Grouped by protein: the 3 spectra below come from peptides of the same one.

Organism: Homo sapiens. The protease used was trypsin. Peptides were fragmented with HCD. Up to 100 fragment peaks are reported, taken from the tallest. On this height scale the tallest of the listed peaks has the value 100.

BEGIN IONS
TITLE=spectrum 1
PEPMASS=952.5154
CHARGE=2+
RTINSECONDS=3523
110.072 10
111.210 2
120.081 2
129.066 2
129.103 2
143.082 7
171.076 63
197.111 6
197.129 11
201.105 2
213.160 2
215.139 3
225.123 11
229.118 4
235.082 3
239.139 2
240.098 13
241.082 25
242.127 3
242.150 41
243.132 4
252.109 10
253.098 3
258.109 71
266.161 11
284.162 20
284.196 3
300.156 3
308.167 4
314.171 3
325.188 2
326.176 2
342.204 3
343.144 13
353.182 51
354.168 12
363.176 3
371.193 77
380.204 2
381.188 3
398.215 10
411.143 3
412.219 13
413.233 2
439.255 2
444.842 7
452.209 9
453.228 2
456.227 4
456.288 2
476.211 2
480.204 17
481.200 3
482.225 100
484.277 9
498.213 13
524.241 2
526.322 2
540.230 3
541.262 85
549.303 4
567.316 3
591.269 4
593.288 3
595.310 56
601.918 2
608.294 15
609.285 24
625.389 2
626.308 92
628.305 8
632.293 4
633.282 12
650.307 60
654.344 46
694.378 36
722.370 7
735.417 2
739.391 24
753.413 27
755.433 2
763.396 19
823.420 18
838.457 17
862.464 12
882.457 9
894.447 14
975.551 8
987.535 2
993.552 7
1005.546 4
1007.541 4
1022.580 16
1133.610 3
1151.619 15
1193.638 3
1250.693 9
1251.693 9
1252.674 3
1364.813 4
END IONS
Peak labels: [(398.215, "y3"), (626.308, "y5"), (739.391, "y6"), (838.457, "y7"), (1022.580, "y9"), (1151.619, "y10"), (1250.693, "y11"), (171.076, "b1"), (284.162, "b2"), (412.219, "b3"), (541.262, "b4"), (654.344, "b5"), (753.413, "b6"), (882.457, "b7"), (129.103, "y1-H2O"), (266.161, "y2-H2O"), (380.204, "y3-H2O"), (381.188, "y3-NH3"), (609.285, "y5-NH3"), (722.370, "y6-NH3"), (1005.546, "y9-NH3"), (1133.610, "y10-H2O"), (567.316, "y10-H2O++"), (143.082, "a1"), (284.196, "internal AIV"), (300.156, "internal VEA"), (314.171, "internal EAI"), (342.204, "internal ELV"), (343.144, "internal PMN"), (353.182, "internal IQE-H2O"), (371.193, "internal IQE"), (456.227, "internal LPMN"), (480.204, "internal PMNH"), (484.277, "internal IQEL"), (110.072, "imm(H)"), (1251.693, "y11 isotope")]
Leading candidate: [Acetyl]-QIQELVEAIVLPMNHK (99%)

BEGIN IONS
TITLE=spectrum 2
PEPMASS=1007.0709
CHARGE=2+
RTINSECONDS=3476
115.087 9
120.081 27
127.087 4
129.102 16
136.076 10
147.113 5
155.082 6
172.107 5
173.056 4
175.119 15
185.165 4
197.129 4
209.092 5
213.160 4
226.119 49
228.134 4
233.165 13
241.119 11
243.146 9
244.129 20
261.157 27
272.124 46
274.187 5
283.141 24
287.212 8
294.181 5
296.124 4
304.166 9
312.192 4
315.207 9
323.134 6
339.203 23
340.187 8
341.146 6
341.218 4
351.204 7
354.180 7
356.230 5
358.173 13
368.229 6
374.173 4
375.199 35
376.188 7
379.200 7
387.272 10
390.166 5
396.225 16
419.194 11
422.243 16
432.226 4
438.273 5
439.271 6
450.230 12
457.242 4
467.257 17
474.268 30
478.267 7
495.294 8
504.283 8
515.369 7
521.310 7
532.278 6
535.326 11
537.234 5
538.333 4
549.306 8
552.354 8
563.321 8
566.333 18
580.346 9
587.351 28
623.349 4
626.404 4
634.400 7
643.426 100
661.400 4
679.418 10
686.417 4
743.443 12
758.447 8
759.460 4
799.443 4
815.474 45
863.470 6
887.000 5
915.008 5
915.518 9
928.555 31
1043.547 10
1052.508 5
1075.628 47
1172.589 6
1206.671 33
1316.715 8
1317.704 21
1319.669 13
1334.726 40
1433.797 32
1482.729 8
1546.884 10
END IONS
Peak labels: [(175.119, "y1"), (274.187, "y2"), (387.272, "y3"), (515.369, "y4"), (643.426, "y6"), (758.447, "y7"), (815.474, "y8"), (928.555, "y9"), (1075.628, "y10"), (1206.671, "y11"), (1334.726, "y12"), (1433.797, "y13"), (1546.884, "y14"), (915.008, "y17++"), (339.203, "b4"), (467.257, "b5"), (580.346, "b6"), (679.418, "b7"), (626.404, "y6-NH3"), (1316.715, "y12-H2O"), (1317.704, "y12-NH3"), (450.230, "b5-NH3"), (563.321, "b6-NH3"), (661.400, "b7-H2O"), (552.354, "a6"), (127.087, "internal GP-CO"), (155.082, "internal GP"), (173.056, "internal GD"), (185.165, "internal LV-CO"), (213.160, "internal LV"), (226.119, "internal PQ"), (228.134, "internal VQ"), (283.141, "internal GPQ"), (341.218, "internal QLV"), (354.180, "internal AGPQ"), (396.225, "internal GPQL"), (438.273, "internal PQLV"), (566.333, "internal PQLVQ"), (120.081, "imm(F)"), (915.518, "y17++ isotope")]
Leading candidate: LAGPQLVQMFIGDGAKLVR (99%)

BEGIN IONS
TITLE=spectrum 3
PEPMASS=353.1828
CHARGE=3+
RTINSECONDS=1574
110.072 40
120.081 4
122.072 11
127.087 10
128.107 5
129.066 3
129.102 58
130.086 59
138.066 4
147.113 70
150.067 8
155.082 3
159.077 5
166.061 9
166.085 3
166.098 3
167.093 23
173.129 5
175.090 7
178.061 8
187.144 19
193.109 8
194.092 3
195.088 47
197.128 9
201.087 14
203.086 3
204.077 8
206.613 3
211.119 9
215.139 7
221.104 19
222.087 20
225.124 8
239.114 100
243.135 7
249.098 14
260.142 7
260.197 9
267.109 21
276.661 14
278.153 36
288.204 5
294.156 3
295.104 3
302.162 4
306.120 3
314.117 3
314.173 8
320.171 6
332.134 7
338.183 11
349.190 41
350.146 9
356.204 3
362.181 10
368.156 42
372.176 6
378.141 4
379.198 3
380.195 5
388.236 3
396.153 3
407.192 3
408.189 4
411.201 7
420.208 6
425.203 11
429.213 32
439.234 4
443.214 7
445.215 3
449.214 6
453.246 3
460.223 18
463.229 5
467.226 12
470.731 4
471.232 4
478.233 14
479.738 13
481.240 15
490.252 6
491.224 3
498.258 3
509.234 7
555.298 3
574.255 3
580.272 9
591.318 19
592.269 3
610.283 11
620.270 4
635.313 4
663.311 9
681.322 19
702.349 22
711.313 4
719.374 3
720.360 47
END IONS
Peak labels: [(147.113, "y1"), (278.153, "y2"), (349.190, "y3"), (478.233, "y4"), (591.318, "y5"), (720.360, "y6"), (429.213, "y7++"), (479.738, "y8++"), (338.183, "b3"), (467.226, "b4"), (129.102, "y1-H2O"), (130.086, "y1-NH3"), (260.142, "y2-H2O"), (460.223, "y4-H2O"), (702.349, "y6-H2O"), (420.208, "y7-H2O++"), (470.731, "y8-H2O++"), (320.171, "b3-H2O"), (449.214, "b4-H2O"), (173.129, "a2"), (314.173, "internal LQ[Deamidated]A"), (350.146, "internal THE-H2O"), (362.181, "internal HEL-H2O"), (368.156, "internal THE"), (372.176, "internal ELQ[Deamidated]"), (380.195, "internal HEL"), (443.214, "internal ELQ[Deamidated]A"), (445.215, "internal LQ[Deamidated]AM"), (481.240, "internal THEL"), (509.234, "internal HELQ[Deamidated]"), (110.072, "imm(H)"), (471.232, "y8-H2O++ isotope")]
Leading candidate: VTHELQ[Deamidated]AMK (99%)

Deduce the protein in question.
26S proteasome regulatory subunit 6A (PSMC3, P17980).

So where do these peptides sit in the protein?
VTHELQAMK (62-70), QIQELVEAIVLPMNHK (194-209), LAGPQLVQMFIGDGAKLVR (251-269).

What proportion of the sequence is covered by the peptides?
They account for 44 of the protein's 439 residues (10%).